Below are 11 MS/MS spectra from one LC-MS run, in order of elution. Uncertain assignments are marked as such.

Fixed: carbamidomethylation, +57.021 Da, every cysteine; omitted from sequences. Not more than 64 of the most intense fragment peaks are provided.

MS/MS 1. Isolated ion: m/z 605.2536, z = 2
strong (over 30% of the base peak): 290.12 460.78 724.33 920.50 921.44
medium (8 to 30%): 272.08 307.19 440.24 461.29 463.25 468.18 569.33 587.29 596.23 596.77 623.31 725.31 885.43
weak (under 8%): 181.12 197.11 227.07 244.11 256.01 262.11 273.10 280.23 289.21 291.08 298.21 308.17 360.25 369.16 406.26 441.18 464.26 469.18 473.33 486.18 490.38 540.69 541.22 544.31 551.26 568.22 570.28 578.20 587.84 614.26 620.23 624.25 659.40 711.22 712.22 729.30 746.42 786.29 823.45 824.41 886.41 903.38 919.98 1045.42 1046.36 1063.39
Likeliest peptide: ECPVTCGVCK - 99%
Mods: only the fixed ones
Monoisotopic mass: 1208.4988 Da
Bond coverage: 7 of 9
Protein's organism: Prymnesium parvum
Measured neutral mass: 1208.493 Da
Order not shown by the fragments: E1-C2, C9-K10
Interpreted peaks: 272.08: b2-H2O | 290.12: b2 | 307.19: y2 | 369.16: b3-H2O | 406.26: y3 | 460.78: y8++ | 463.25: y4 | 464.26: y4 isotope | 468.18: b4-H2O | 486.18: b4 | 569.33: b5-H2O | 587.29: b5 | 596.23: prec-H2O++ | 623.31: y5 | 624.25: y5 isotope | 724.33: y6 | 725.31: y6 isotope | 729.30: b6-H2O | 786.29: b7-H2O | 823.45: y7 | 824.41: y7 isotope | 885.43: b8-H2O | 903.38: b8 | 920.50: y8 | 921.44: y8 isotope | 1045.42: b9-H2O

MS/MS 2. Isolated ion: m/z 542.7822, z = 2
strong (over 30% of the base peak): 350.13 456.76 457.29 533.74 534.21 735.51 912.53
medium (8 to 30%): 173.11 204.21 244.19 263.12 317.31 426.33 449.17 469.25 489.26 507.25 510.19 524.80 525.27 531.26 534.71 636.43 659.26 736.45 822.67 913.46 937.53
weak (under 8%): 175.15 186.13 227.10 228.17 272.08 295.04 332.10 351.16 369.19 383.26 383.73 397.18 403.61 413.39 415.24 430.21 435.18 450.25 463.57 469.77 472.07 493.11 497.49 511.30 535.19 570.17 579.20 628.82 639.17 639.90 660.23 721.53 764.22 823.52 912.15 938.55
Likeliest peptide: TAPRPIVSDE - 99%
Mods: none
Monoisotopic mass: 1083.5560 Da
Bond coverage: 6 of 9
Protein's organism: Prymnesium parvum
Measured neutral mass: 1083.550 Da
Order not shown by the fragments: T1-A2, P3-R4, P5-I6
Interpreted peaks: 173.11: b2 | 263.12: y2 | 332.10: y3-H2O | 350.13: y3 | 351.16: y3 isotope | 426.33: b4 | 449.17: y4 | 450.25: y4 isotope | 456.76: y8++ | 469.25: b9++ | 534.21: prec-H2O++ | 636.43: b6 | 659.26: y6 | 660.23: y6 isotope | 735.51: b7 | 736.45: b7 isotope | 912.53: y8 | 913.46: y8 isotope | 937.53: b9 | 938.55: b9 isotope

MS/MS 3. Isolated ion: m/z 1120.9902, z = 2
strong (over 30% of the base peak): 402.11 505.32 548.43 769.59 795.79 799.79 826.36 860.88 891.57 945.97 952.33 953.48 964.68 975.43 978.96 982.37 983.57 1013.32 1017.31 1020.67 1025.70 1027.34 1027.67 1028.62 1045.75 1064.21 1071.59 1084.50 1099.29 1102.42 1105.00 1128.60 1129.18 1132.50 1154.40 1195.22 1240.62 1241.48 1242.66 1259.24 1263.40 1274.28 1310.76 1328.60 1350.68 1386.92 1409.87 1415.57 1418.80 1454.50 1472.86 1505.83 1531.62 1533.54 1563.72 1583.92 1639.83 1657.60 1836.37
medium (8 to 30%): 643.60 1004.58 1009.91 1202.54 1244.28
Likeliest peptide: ADASSAHEGSSLPTFQACYNK - 90%
Mods: only the fixed ones
Monoisotopic mass: 2239.9804 Da
Bond coverage: 5 of 20
Protein's organism: Prymnesium parvum
Measured neutral mass: 2239.966 Da
Order not shown by the fragments: A1-E8, S11-L12, P13-A17, C18-K21
Interpreted peaks: 826.36: b9 | 1128.60: y9 | 1328.60: y11 | 1415.57: y12 | 1472.86: y13 | 1657.60: b17

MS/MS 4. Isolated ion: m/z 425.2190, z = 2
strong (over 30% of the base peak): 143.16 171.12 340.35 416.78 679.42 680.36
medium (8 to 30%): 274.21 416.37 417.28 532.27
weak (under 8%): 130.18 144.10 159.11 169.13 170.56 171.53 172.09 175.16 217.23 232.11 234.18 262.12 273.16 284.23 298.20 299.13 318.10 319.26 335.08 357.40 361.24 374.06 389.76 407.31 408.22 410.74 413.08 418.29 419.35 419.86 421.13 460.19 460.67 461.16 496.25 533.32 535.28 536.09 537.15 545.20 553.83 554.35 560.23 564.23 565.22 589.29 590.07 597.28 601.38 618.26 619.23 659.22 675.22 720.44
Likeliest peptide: AVFNWGR - 99%
Mods: none
Monoisotopic mass: 848.4293 Da
Bond coverage: 4 of 6
Protein's organism: Prymnesium parvum
Measured neutral mass: 848.423 Da
Order not shown by the fragments: A1-V2, N4-W5
Interpreted peaks: 143.16: a2 | 171.12: b2 | 175.16: y1 | 232.11: y2 | 318.10: b3 | 340.35: y5++ | 416.37: prec-H2O++ | 532.27: y4 | 533.32: y4 isotope | 618.26: b5 | 619.23: b5 isotope | 679.42: y5 | 680.36: y5 isotope

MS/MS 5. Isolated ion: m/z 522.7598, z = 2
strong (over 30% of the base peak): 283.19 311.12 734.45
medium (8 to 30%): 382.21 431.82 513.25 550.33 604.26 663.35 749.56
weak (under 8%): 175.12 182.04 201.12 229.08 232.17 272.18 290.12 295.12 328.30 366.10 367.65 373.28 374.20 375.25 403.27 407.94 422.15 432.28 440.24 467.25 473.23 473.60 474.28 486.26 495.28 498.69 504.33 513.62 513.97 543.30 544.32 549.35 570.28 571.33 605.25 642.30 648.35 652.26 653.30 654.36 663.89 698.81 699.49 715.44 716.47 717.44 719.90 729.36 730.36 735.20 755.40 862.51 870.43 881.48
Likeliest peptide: YFAIM[Oxidation]LDR - 99%
Mods: oxidation on M5
Monoisotopic mass: 1043.5110 Da
Bond coverage: 7 of 7
Protein's organism: Prymnesium parvum
Measured neutral mass: 1043.505 Da
Order not shown by the fragments: none
Interpreted peaks: 175.12: y1 | 272.18: y2-H2O | 283.19: a2 | 290.12: y2 | 311.12: b2 | 382.21: b3 | 403.27: y3 | 495.28: b4 | 550.33: y4 | 642.30: b5 | 663.35: y5 | 716.47: y6-H2O | 734.45: y6 | 755.40: b6 | 870.43: b7 | 881.48: y7

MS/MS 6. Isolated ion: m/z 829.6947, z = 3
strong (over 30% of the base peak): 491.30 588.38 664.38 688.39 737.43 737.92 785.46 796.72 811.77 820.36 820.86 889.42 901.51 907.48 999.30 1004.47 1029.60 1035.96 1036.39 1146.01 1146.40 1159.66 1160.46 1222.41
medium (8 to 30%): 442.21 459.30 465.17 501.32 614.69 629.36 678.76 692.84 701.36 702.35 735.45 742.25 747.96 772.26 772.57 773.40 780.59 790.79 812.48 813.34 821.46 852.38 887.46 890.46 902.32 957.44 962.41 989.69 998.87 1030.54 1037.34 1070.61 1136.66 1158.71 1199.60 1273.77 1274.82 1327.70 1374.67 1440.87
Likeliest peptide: VPGYFTDKVEEGEEGDEDWGTK - 90%
Mods: none
Monoisotopic mass: 2486.0761 Da
Bond coverage: 10 of 21
Protein's organism: Prymnesium parvum
Measured neutral mass: 2486.062 Da
Order not shown by the fragments: G3-Y4, T6-E10, G12-E13, G15-D16, E17-D18, W19-K22
Interpreted peaks: 491.30: y4 | 735.45: y6 | 790.79: b14++ or y14++ | 796.72: y21+++ | 907.48: y8 | 962.41: y17++ | 999.30: b18++ | 1035.96: y18++ | 1036.39: y9 | 1037.34: y9 isotope | 1136.66: b10 | 1146.01: y20++ | 1222.41: y11

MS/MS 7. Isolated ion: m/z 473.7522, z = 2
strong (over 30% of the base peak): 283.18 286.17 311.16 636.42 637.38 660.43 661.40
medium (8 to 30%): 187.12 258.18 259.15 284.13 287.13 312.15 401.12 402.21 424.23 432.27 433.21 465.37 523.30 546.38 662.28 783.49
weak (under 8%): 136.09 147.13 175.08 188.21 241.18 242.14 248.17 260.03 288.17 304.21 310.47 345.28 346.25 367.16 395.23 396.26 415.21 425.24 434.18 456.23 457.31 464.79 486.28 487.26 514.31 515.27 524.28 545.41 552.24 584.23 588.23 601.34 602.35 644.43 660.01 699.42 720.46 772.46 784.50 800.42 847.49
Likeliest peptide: YFLQFTK - 99%
Mods: none
Monoisotopic mass: 945.4960 Da
Bond coverage: 6 of 6
Protein's organism: Prymnesium parvum
Measured neutral mass: 945.490 Da
Order not shown by the fragments: none
Interpreted peaks: 147.13: y1 | 248.17: y2 | 283.18: a2 | 311.16: b2 | 395.23: y3 | 424.23: b3 | 425.24: b3 isotope | 464.79: prec-H2O++ | 523.30: y4 | 636.42: y5 | 637.38: y5 isotope | 783.49: y6 | 784.50: y6 isotope | 800.42: b6

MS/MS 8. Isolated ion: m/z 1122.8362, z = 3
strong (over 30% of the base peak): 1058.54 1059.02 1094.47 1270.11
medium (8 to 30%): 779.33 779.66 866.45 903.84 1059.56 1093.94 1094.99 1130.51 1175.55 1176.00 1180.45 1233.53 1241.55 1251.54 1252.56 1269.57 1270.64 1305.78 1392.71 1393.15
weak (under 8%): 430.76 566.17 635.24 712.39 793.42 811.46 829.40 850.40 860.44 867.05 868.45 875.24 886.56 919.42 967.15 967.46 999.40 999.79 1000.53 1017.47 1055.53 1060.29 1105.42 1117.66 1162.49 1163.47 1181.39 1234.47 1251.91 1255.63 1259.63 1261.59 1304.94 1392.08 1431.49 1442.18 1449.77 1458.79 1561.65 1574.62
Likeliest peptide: SYAYVSSAGMYAPPSDAIIGETCDCKPTAQR - 90%
Mods: only the fixed ones
Monoisotopic mass: 3365.5003 Da
Bond coverage: 7 of 30
Protein's organism: Prymnesium parvum
Measured neutral mass: 3365.487 Da
Order not shown by the fragments: S1-V5, S6-A8, P13-D24, C25-R31
Interpreted peaks: 430.76: y7++ | 566.17: b5-H2O | 811.46: b8-H2O | 829.40: b8 | 868.45: b9-H2O | 886.56: b9 | 999.40: b10-H2O | 1017.47: b10 | 1058.54: y19++ | 1094.47: y20++ | 1162.49: b11-H2O | 1163.47: b11-H2O isotope | 1176.00: y21++ | 1180.45: b11 | 1181.39: b11 isotope | 1233.53: b12-H2O | 1234.47: b12-H2O isotope | 1241.55: y22++ | 1251.54: b12 | 1269.57: y23++ | 1392.08: y26++

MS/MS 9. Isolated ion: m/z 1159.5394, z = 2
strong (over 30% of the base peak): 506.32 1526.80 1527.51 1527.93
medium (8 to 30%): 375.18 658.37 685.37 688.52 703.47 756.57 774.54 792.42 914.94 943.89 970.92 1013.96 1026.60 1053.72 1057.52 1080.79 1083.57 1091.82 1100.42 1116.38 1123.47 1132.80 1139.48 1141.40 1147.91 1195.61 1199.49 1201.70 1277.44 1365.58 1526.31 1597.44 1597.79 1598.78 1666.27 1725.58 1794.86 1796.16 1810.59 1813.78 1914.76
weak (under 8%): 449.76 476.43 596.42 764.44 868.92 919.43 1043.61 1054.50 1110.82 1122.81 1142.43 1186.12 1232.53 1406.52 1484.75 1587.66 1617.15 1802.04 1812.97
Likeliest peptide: VSFASGTAAPAYSCAGGGSIPFSR - 60%
Measured neutral mass: 2317.064 Da
Interpreted peaks: 506.32: y4 | 688.52: y6-H2O | 703.47: b8-H2O | 764.44: a9 | 774.54: b9-H2O | 792.42: b9 | 1057.52: y22-H2O++ | 1123.47: b12 | 1195.61: y12 | 1526.80: y15 | 1597.79: y16 | 1598.78: y16 isotope | 1794.86: b20-H2O | 1812.97: b20 | 1813.78: b20 isotope

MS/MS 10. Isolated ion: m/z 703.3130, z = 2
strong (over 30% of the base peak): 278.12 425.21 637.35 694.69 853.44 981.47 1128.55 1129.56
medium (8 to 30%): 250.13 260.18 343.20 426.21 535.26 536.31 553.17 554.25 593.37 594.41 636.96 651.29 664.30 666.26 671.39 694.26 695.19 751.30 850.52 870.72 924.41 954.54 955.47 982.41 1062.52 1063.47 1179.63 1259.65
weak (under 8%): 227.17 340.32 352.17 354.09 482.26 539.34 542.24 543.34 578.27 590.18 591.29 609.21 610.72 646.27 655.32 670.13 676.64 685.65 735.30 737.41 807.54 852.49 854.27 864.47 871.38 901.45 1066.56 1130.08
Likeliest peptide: NYFGAFDEDSIK - 99%
Mods: none
Monoisotopic mass: 1404.6198 Da
Bond coverage: 8 of 11
Protein's organism: Prymnesium parvum
Measured neutral mass: 1404.611 Da
Order not shown by the fragments: F6-D7, E8-S10
Interpreted peaks: 250.13: a2 | 260.18: y2 | 278.12: b2 | 425.21: b3 | 426.21: b3 isotope | 482.26: b4 | 535.26: b5-H2O | 553.17: b5 | 554.25: b5 isotope | 591.29: y5 | 637.35: y11-H2O++ | 646.27: y11++ | 694.69: prec-H2O++ | 853.44: y7 | 854.27: y7 isotope | 924.41: y8 | 981.47: y9 | 982.41: y9 isotope | 1128.55: y10 | 1129.56: y10 isotope | 1259.65: b11

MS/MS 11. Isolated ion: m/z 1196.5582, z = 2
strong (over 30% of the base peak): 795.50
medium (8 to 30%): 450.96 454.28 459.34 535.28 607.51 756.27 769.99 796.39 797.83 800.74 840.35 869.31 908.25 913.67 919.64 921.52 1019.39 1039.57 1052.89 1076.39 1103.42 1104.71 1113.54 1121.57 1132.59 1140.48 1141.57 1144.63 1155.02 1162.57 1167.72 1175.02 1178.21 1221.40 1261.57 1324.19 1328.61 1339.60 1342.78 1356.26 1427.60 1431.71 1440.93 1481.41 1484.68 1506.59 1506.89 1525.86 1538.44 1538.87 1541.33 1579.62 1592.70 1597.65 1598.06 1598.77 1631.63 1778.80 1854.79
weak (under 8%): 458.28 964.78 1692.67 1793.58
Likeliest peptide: GGISIGEADSPEEELLPYECVK - 90%
Mods: only the fixed ones
Monoisotopic mass: 2391.1152 Da
Bond coverage: 7 of 21
Protein's organism: Prymnesium parvum
Measured neutral mass: 2391.102 Da
Order not shown by the fragments: G1-S4, I5-E7, A8-D9, S10-E12, E13-L15, P17-Y18, E19-K22
Interpreted peaks: 535.28: y4 | 795.50: y6 | 796.39: y6 isotope | 869.31: b10-H2O | 908.25: y7 | 1039.57: y18++ | 1113.54: b12 | 1132.59: y9-H2O | 1261.57: y10-H2O | 1484.68: b15 | 1579.62: b16-H2O | 1592.70: y13 | 1597.65: b16 | 1778.80: y15

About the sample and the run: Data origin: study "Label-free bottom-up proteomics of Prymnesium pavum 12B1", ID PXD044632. The biological material was derived from Prymnesium parvum. The sample: strain: 12B1; material: lyophilized cell pellet; extract: tryptic peptides (urea/SDS lysate). Enzyme: trypsin. Mass spectrometer Orbitrap Fusion, fragmentation CID. Expect fragment mass errors of up to 0.5 m/z.